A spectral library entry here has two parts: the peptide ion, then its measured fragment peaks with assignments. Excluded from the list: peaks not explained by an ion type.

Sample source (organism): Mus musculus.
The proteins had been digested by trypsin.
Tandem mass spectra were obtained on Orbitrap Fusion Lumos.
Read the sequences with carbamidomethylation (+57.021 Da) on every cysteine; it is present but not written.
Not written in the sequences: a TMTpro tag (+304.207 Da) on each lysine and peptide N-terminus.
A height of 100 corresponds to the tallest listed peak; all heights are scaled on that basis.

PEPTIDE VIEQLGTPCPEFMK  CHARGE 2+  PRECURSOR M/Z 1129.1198
[101.071,5.7] imm Q
[120.081,7.2] imm F
[230.098,8.3] internal-PC-CO
[258.092,12.9] internal-PC
[305.215,31.9] whole tag
[374.175,9.3] internal-PEF
[376.288,47.0] a1
[404.284,100.0] b1
[451.318,36.7] y1
[484.188,9.3] internal-PCPE
[517.367,38.1] b2
[582.362,23.4] y2
[646.417,35.8] b3
[729.431,23.9] y3
[746.475,10.4] a4
[774.469,52.7] b4
[887.555,13.2] b5
[944.584,9.5] b6
[955.529,38.5] y5
[1212.613,21.1] y7
P(correct): 99%

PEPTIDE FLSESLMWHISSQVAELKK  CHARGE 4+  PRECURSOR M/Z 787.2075
[101.072,8.3] imm Q
[104.053,10.6] imm M
[110.072,100.0] imm H
[120.081,26.4] imm F
[159.092,50.2] imm W
[201.125,4.7] internal-LS
[223.157,13.1] internal-HI-CO
[251.152,7.9] internal-HI
[296.154,5.1] internal-WH-CO
[305.217,18.9] whole tag
[324.147,7.2] internal-WH
[451.322,36.3] y1
[452.288,9.7] b1
[565.371,12.9] b2
[598.901,7.6] y5²⁺
[599.401,10.2] y5²⁺ 13C
[648.434,6.5] y6²⁺
[652.407,9.0] b3
[718.377,8.0] b9²⁺
[781.443,16.6] b4
[799.496,11.8] y9²⁺
[799.996,20.5] y9²⁺ 13C
[847.519,4.6] y10-NH3²⁺
[850.462,14.5] b5-H2O
[856.046,6.3] y10²⁺
[856.540,9.7] y10²⁺ 13C
[868.475,26.9] b5
[924.561,5.8] y11²⁺
[953.563,5.3] a6
[963.554,9.8] b6-H2O
[981.563,30.4] b6
[1112.605,39.3] b7
[1196.797,5.1] y5
[1270.698,5.7] a8
[1298.696,9.6] b8
[1299.692,10.9] b8 13C
P(correct): 99%

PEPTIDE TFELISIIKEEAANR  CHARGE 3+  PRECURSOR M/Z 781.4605
[120.082,20.0] imm F
[175.119,48.5] y1
[201.125,8.6] internal-IS
[272.136,10.7] y2-NH3
[277.120,17.5] internal-FE
[305.216,26.1] whole tag
[406.263,38.8] b1
[431.238,50.6] y4
[535.316,12.4] b2-H2O
[553.335,22.9] b2
[560.281,28.0] y5
[617.864,13.6] y8²⁺
[654.384,9.9] a3
[682.377,100.0] b3
[689.323,33.0] y6
[717.918,10.3] y10²⁺
[767.464,13.8] a4
[795.460,78.8] b4
[908.544,27.3] b5
[977.564,14.9] b6-H2O
[995.573,20.4] b6
[1090.662,12.7] b7-H2O
[1121.625,26.6] y7
[1234.716,37.3] y8
[1347.809,23.8] y9
[1434.826,74.7] y10
[1547.924,23.2] y11
[1660.987,18.4] y12
P(correct): 99%

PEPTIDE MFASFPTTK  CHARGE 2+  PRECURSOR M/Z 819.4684
[120.082,14.6] imm F
[305.215,41.7] whole tag
[306.147,4.2] internal-FAS
[408.262,24.9] a1
[436.257,58.9] b1
[451.322,37.8] y1
[552.370,19.7] y2
[555.328,11.1] a2
[583.325,38.8] b2
[653.413,8.4] y3
[654.363,47.0] b3
[723.388,19.4] b4-H2O
[732.463,5.5] y4-H2O
[741.396,63.1] b4
[750.471,100.0] y4
[860.471,28.5] a5
[870.453,23.5] b5-H2O
[888.467,26.0] b5
[897.544,17.5] y5
[1055.603,6.1] y7
P(correct): 99%

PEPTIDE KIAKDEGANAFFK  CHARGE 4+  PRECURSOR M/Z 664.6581
[120.081,52.8] imm F
[305.216,36.9] whole tag
[451.322,97.4] y1
[490.334,17.1] b5³⁺
[552.350,13.4] b7³⁺
[576.027,14.2] b8³⁺
[598.392,100.0] y2
[614.045,58.9] b9³⁺
[637.724,23.0] b10³⁺
[734.982,9.0] b5²⁺
[737.520,19.8] b1
[745.461,50.1] y3
[816.499,24.6] y4
[920.566,21.4] b9²⁺
[930.549,16.6] y5
[1058.596,14.6] y7
[1187.651,13.2] y8
P(correct): 99%